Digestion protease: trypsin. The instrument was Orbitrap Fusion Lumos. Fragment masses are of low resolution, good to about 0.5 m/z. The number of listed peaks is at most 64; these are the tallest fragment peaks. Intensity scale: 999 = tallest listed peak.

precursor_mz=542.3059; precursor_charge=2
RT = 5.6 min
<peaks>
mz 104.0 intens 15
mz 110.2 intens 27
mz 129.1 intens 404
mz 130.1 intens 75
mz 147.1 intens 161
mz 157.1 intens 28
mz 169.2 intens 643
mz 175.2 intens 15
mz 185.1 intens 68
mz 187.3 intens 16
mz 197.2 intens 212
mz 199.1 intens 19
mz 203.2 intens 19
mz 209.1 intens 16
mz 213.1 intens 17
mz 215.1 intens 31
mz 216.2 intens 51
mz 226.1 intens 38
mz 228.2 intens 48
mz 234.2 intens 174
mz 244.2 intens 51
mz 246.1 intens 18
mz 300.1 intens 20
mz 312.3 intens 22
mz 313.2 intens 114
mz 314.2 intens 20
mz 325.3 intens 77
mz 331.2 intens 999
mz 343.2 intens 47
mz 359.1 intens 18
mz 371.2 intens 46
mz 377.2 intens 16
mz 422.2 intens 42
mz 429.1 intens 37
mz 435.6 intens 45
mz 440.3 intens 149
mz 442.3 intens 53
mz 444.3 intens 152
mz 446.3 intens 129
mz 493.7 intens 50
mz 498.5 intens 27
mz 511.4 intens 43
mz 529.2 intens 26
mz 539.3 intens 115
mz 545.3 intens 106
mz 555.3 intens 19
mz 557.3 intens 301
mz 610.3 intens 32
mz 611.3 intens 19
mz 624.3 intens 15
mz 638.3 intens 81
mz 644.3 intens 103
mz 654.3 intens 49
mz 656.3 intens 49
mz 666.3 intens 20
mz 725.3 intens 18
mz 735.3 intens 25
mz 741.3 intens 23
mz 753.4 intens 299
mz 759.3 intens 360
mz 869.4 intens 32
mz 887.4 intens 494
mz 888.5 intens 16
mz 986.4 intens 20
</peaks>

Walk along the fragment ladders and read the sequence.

From precursor m/z 542.3059 and charge 2+, the neutral mass comes to 1082.597 Da.

The y series is read from the C-terminus and starts from water plus a proton (19.018):
y1 147.1: +128.1 = K/Q
y2 244.2: +97.1 = P
y3 331.2: +87.0 = S
y4 444.3: +113.1 = L/I
y5 557.3: +113.0 = L/I
y6 644.3: +87.0 = S
Step from the final y ion to the whole peptide (MH+): 439.3 = a stretch that the mass alone does not identify

Here is the b series, read from the N-terminus and starting from a proton (1.007):
b2 169.2: +168.2 = a gap, perhaps A + P
b4 343.2: +174.0 = perhaps S + S
b5 440.3: +97.1 = P
b? 753.4: +313.1 = a stretch that the mass alone does not identify
Delta mass, final b ion to full peptide (MH+ minus water): 312.2 = perhaps R + R

From these steps alone: [gap 168.2][gap 174.0]PSLLSP(K/Q). Read L as L or I.

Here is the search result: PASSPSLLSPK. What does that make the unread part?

PA accounts for the 168.2 gap (calc. 168.090).
SS accounts for the 174.0 gap (calc. 174.064).
Whole peptide: calculated 1082.597 Da, measured 1082.597.

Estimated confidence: 0.99
Ion assignments: 147.1 [y1], 244.2 [y2], 331.2 [y3], 444.3 [y4], 557.3 [y5], 644.3 [y6], 371.2 [y7 2+], 169.2 [b2], 343.2 [b4], 440.3 [b5], 753.4 [b8], 129.1 [y1-H2O], 226.1 [y2-H2O], 313.2 [y3-H2O], 539.3 [y5-H2O], 325.3 [b4-H2O], 422.2 [b5-H2O], 735.3 [b8-H2O], 228.2 [a3]